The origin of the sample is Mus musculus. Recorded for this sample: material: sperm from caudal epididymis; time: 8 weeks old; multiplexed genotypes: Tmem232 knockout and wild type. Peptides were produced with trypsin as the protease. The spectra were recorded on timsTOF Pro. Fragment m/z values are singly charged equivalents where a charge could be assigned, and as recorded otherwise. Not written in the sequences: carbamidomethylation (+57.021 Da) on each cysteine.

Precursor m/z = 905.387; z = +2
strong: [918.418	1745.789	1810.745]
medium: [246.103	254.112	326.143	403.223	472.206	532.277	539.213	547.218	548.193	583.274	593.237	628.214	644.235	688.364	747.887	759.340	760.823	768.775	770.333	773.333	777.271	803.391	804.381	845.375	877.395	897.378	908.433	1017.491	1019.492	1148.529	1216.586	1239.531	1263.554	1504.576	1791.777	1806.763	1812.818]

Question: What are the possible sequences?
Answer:
  EAAQM(+15.99)DMVN(+0.98)DGVEDLR: 0.99

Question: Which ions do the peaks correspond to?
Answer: b3-18 254.112 | y4 532.277 | b5 547.218 | b6-18 644.235 | y6 688.364 | y13-18(2+) 760.823 | y7 803.391 | y8 918.418 | y9 1017.491 | y10 1148.529 | y11 1263.554

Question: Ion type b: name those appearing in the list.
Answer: b5.

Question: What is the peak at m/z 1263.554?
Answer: m/z 1263.554 is assigned as y11, that is, the last 11 residues (DMVNDGVEDLR), charge 1+.